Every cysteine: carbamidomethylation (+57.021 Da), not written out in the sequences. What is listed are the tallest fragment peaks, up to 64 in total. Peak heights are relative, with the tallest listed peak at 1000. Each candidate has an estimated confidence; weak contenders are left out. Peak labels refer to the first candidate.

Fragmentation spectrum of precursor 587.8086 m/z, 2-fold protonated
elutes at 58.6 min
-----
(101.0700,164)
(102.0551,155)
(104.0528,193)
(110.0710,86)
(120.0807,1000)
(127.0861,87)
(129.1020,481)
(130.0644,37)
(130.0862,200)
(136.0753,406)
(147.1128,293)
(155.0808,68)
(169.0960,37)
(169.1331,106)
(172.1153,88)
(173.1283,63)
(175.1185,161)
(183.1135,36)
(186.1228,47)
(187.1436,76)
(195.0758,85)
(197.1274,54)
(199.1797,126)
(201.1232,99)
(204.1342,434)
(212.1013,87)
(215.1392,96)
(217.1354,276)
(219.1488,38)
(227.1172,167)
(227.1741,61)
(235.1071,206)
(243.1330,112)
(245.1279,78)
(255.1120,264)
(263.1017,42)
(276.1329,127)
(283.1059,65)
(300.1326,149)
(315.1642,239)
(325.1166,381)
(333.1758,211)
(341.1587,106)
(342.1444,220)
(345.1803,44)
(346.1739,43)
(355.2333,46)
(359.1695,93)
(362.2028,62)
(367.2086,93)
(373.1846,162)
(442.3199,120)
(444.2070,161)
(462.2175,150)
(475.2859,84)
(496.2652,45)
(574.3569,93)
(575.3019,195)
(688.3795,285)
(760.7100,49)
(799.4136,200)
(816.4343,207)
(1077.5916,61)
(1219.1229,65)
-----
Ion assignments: 147.11 -> y1, 204.13 -> y2, 333.18 -> y3, 462.22 -> y4, 575.30 -> y5, 688.38 -> y6, 816.43 -> y7, 212.10 -> b2, 359.17 -> b3, 129.10 -> y1-H2O, 130.09 -> y1-NH3, 186.12 -> y2-H2O, 315.16 -> y3-H2O, 444.21 -> y4-H2O, 799.41 -> y7-NH3, 195.08 -> b2-NH3, 341.16 -> b3-H2O, 342.14 -> b3-NH3, 199.18 -> IL-CO internal, 215.14 -> LE-CO internal, 227.17 -> IL internal, 243.13 -> LE internal, 245.13 -> PF internal, 276.13 -> FQ internal, 355.23 -> QIL internal, 373.18 -> PFQ internal, 101.07 -> imm Q, 102.06 -> imm E, 120.08 -> imm F
Rank 1: NPFQILEEGK
P(correct): 99%
Molecular formula: C53H83N13O17
Monoisotopic mass: 1173.6030 Da
Precursor mass error: -0.3 ppm
Observed mass: 1173.603 Da

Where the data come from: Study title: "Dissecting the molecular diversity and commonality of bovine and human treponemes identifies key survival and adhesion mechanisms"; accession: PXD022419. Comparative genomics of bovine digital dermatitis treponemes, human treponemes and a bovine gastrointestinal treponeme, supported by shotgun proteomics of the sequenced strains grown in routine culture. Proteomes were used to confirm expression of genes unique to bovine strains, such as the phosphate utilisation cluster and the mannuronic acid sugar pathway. Recorded for this sample: material: cell pellet. The sample was digested using trypsin. Recorded on Q Exactive.